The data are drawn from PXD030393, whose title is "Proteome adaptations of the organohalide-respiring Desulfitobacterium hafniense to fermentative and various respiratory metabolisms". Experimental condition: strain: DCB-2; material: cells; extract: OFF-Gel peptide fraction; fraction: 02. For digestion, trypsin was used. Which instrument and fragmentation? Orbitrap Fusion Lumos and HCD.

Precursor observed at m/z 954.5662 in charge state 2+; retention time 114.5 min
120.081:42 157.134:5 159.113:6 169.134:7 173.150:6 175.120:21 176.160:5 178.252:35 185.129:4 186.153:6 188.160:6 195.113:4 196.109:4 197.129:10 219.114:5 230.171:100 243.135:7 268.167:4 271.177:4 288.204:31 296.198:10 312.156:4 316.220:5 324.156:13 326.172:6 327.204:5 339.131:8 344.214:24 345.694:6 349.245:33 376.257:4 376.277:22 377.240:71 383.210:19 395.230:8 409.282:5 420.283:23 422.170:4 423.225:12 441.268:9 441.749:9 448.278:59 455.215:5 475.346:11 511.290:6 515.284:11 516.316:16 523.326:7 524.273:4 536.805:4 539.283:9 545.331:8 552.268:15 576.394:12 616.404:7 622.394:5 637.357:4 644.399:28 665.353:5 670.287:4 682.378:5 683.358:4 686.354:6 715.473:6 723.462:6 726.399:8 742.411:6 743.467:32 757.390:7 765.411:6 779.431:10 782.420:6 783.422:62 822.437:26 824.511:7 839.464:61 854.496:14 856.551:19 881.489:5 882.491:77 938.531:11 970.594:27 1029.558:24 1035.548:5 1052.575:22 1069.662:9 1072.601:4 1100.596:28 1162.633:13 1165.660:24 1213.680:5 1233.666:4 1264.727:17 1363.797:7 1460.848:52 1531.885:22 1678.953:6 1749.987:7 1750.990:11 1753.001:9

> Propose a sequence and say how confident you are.
[TMT6plex]-FAPVVLNVPPEVELR
Confidence: almost certain, 99%
Runners-up: none close

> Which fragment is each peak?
[(120.081, "imm. F"), (169.134, "internal-PV-CO"), (175.120, "y1"), (195.113, "internal-PP"), (197.129, "internal-PV"), (230.171, "whole tag"), (243.135, "internal-EL"), (268.167, "internal-APV"), (271.177, "y2-NH3"), (288.204, "y2"), (296.198, "internal-PVV"), (324.156, "internal-PPE"), (326.172, "internal-PEV"), (327.204, "internal-VLN"), (349.245, "a1"), (377.240, "b1"), (409.282, "internal-PVVL"), (420.283, "a2"), (423.225, "internal-VPPE"), (448.278, "b2"), (455.215, "internal-PEVE"), (516.316, "y4"), (523.326, "internal-PVVLN"), (545.331, "b3"), (552.268, "internal-PPEVE"), (616.404, "a4"), (622.394, "internal-PVVLNV"), (644.399, "b4"), (665.353, "internal-PPEVEL"), (715.473, "a5"), (742.411, "y6"), (743.467, "b5"), (822.437, "y7-NH3"), (839.464, "y7"), (856.551, "b6"), (938.531, "y8"), (970.594, "b7"), (1035.548, "y9-NH3"), (1052.575, "y9"), (1069.662, "b8"), (1165.660, "y10"), (1264.727, "y11"), (1363.797, "y12"), (1460.848, "y13"), (1531.885, "y14")]

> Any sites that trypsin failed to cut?
Zero missed sites.